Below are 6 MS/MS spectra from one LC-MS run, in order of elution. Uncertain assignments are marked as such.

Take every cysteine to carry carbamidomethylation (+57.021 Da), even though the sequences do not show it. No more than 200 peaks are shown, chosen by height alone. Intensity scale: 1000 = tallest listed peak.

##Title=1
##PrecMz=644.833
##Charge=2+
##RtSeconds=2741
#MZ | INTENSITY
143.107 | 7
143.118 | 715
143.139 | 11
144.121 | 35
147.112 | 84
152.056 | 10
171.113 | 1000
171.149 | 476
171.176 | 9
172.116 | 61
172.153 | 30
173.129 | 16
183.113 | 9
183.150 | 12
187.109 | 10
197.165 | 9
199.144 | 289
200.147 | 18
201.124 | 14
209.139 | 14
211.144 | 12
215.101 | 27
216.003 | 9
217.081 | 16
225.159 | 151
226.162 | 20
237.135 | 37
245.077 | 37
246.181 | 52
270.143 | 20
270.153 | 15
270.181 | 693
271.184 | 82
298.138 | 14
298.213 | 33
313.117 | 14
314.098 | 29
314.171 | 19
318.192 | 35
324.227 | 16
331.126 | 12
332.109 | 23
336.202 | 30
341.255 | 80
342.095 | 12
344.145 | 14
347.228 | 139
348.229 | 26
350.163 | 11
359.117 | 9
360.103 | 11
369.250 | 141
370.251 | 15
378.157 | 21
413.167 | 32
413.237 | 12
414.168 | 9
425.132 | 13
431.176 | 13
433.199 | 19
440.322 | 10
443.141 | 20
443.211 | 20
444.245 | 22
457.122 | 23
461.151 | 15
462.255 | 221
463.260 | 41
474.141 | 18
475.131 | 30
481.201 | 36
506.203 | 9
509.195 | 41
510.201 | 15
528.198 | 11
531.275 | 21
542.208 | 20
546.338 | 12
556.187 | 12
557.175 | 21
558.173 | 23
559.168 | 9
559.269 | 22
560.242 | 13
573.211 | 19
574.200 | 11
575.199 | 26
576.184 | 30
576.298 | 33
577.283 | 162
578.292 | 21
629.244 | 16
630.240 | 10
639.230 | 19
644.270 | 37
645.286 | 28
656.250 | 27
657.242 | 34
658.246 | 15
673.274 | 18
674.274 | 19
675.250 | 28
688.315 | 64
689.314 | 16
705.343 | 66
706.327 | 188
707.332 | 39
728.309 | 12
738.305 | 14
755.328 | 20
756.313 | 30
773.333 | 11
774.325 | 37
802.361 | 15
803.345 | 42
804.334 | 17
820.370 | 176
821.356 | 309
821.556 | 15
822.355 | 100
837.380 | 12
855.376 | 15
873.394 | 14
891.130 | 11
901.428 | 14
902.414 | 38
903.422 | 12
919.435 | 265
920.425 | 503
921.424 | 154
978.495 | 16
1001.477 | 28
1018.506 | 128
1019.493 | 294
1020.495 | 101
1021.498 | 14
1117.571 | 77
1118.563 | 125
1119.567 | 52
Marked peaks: -
Candidate: no peptide assigned
Part of the spectrum fits: AVVVVDENDTVK (2+, m/z 644.34): y1 147.11, b2 171.11, y2 246.18, b3 270.18, y3 347.23, b4 369.25, y4 462.26, y5 576.30, y6 705.34, y7 820.37, y8 919.44, y9 1018.51, y10 1117.57

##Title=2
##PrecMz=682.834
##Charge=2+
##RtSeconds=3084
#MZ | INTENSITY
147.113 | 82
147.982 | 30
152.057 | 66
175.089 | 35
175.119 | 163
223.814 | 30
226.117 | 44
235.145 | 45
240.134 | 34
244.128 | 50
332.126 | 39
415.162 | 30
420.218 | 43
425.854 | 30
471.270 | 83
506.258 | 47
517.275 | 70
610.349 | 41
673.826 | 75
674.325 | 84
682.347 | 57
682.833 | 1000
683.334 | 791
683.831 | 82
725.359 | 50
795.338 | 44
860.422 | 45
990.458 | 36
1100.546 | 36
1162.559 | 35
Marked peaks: -
Candidate: none found

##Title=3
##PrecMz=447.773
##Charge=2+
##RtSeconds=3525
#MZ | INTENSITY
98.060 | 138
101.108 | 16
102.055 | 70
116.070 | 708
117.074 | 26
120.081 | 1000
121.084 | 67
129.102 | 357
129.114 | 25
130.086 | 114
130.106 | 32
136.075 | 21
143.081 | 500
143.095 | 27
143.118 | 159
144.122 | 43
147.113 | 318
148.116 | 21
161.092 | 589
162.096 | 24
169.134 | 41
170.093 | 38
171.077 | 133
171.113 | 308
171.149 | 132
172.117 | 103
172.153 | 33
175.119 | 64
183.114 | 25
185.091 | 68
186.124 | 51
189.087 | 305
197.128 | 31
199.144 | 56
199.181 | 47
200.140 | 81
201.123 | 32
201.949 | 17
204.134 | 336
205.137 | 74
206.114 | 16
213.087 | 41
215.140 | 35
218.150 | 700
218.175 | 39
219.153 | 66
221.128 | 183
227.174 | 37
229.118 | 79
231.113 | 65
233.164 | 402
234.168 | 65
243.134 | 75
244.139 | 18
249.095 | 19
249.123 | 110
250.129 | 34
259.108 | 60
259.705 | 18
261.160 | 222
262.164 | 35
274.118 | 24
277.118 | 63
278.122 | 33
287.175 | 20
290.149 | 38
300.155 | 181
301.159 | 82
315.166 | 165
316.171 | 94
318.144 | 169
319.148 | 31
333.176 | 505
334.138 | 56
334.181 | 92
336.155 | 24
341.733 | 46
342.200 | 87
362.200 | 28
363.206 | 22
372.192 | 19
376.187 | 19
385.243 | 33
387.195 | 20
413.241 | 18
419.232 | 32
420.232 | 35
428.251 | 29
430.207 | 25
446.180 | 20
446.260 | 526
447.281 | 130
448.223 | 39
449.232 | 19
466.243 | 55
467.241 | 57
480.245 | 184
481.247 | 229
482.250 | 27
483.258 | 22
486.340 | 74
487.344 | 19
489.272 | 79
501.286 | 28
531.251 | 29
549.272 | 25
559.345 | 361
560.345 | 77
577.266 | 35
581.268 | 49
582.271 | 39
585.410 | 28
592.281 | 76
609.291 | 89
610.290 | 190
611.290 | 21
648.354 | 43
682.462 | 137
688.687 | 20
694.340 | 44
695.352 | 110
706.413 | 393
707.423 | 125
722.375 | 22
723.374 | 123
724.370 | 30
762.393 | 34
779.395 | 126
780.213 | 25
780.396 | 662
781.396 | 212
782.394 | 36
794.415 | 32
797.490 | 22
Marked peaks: -
Candidate: none found
Part of the spectrum fits: IGLEFEGK (2+, m/z 446.74): y1 147.11, b2 171.11, y2 204.13, y3 333.18, b4 413.24, y4 480.25, y5 609.29, y6 722.38, y7 779.40

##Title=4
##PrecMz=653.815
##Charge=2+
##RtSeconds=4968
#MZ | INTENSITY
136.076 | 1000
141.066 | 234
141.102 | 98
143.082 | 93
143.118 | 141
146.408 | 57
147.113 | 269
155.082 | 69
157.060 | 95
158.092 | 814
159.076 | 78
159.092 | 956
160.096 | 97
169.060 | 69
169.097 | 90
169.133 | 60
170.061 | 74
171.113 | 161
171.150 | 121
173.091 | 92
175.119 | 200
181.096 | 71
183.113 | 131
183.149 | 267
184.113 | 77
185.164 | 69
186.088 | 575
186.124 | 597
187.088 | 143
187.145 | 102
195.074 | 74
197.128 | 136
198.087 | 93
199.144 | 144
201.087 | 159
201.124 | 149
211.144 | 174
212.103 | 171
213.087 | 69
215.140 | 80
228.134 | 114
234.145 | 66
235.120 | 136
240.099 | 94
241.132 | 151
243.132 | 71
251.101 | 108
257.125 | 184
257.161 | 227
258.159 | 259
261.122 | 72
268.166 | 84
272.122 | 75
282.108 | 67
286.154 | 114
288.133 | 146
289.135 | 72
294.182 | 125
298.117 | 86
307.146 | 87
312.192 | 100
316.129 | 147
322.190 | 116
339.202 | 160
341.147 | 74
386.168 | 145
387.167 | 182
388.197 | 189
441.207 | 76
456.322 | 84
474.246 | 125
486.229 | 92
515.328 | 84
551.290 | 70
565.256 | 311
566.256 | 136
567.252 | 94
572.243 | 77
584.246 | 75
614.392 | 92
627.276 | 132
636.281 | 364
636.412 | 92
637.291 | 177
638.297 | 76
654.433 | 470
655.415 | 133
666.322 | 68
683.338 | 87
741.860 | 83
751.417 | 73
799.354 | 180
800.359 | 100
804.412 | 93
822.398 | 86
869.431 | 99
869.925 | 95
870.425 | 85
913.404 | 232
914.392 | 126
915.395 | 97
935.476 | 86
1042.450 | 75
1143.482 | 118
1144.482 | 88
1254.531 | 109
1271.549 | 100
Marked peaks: -
Candidate: unidentified

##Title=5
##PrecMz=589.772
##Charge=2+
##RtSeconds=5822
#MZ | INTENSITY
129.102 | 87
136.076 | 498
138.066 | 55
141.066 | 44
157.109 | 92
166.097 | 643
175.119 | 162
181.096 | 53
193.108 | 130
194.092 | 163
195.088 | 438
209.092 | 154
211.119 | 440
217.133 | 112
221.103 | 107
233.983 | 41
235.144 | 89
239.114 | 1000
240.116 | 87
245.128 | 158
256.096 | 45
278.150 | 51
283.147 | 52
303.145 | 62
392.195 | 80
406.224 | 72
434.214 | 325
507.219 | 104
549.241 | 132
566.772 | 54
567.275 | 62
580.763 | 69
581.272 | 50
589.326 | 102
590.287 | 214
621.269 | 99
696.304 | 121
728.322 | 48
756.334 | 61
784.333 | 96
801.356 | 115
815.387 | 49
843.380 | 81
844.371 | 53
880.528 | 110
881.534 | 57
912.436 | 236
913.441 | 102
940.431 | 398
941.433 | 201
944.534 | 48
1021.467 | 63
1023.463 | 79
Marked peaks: -
Candidate: unknown

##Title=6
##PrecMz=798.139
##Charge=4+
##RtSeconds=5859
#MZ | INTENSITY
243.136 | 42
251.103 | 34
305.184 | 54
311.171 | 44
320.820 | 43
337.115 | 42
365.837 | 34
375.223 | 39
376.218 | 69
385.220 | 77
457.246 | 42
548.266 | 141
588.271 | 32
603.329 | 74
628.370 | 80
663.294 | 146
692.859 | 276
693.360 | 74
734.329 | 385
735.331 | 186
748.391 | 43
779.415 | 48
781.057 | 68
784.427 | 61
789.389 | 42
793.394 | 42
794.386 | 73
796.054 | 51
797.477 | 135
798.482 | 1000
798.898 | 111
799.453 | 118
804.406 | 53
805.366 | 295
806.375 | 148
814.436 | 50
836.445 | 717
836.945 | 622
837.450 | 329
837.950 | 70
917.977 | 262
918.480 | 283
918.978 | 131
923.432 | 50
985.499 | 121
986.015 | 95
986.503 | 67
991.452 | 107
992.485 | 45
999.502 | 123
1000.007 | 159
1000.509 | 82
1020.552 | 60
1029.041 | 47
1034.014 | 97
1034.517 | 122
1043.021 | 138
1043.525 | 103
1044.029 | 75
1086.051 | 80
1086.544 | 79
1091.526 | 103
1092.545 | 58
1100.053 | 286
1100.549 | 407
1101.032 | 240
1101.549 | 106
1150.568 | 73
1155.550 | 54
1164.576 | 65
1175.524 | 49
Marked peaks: -
Candidate: none found

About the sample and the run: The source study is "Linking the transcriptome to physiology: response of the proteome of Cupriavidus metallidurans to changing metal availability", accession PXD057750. Sample from Cupriavidus metallidurans CH34. Sample details: medium: Tris-buffered mineral salt medium with sodium gluconate. Digestion protease: trypsin. Recorded with HCD fragmentation (instrument: Orbitrap Exploris 480).